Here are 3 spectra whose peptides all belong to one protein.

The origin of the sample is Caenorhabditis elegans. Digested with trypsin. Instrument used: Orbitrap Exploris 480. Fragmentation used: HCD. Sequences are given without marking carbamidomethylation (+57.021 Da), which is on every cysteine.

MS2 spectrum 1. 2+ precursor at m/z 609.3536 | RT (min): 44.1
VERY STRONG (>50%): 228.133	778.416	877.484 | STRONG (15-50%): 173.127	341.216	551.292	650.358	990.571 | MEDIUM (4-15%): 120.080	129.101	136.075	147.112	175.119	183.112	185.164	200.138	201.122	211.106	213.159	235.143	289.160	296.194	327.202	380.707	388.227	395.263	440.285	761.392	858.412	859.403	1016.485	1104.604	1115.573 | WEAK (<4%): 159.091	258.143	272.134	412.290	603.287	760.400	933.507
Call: LNLVQVYVNR [99%]
Assignments:
* 136.08 = imm Y
* 175.12 = y1
* 185.16 = LV-CO internal
* 200.14 = a2
* 211.11 = b2-NH3
* 213.16 = LV internal
* 228.13 = b2
* 272.13 = y2-NH3
* 289.16 = y2
* 327.20 = NLV internal
* 341.22 = b3
* 388.23 = y3
* 412.29 = a4
* 440.29 = b4
* 551.29 = y4
* 650.36 = y5
* 761.39 = y6-NH3
* 778.42 = y6
* 877.48 = y7
* 990.57 = y8
* 1104.60 = y9

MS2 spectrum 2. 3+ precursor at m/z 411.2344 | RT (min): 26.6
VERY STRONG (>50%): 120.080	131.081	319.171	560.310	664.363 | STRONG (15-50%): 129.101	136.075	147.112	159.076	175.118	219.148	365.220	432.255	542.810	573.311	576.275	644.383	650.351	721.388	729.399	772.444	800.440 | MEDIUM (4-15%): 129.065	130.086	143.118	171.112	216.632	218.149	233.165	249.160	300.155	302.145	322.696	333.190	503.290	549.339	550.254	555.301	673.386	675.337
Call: FARPTVGALGSR [99%]
Assignments:
* 120.08 = imm F
* 129.07 = GA internal
* 143.12 = LG-CO internal
* 171.11 = LG internal
* 175.12 = y1
* 216.63 = y4++
* 302.15 = y3-NH3
* 319.17 = y3
* 432.26 = y4
* 503.29 = y5
* 542.81 = y11++
* 555.30 = b5-H2O
* 560.31 = y6
* 573.31 = b5
* 729.40 = b7
* 772.44 = a8
* 800.44 = b8

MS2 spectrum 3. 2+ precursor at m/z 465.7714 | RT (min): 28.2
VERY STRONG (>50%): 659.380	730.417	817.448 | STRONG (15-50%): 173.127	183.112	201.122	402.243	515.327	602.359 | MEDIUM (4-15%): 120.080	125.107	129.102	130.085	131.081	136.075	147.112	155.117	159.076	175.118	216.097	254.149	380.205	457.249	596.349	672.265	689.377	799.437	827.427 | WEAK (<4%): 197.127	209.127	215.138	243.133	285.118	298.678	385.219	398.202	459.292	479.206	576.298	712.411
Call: LSAGSIGGIR [99%]
Assignments:
* 131.08 = SA-CO internal
* 159.08 = SA internal
* 173.13 = a2
* 175.12 = y1
* 183.11 = b2-H2O
* 201.12 = b2
* 216.10 = SAG internal
* 254.15 = b3-H2O
* 385.22 = y4-NH3
* 398.20 = b5-H2O
* 402.24 = y4
* 515.33 = y5
* 602.36 = y6
* 659.38 = y7
* 712.41 = y8-H2O
* 730.42 = y8
* 799.44 = y9-H2O
* 817.45 = y9

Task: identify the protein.
Protein CLASP-2 (cls-2, P32744).

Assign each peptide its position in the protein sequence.
LSAGSIGGIR (282-291), FARPTVGALGSR (347-358), LNLVQVYVNR (1001-1010).

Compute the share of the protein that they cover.
3% of the sequence (32 out of 1020 residues).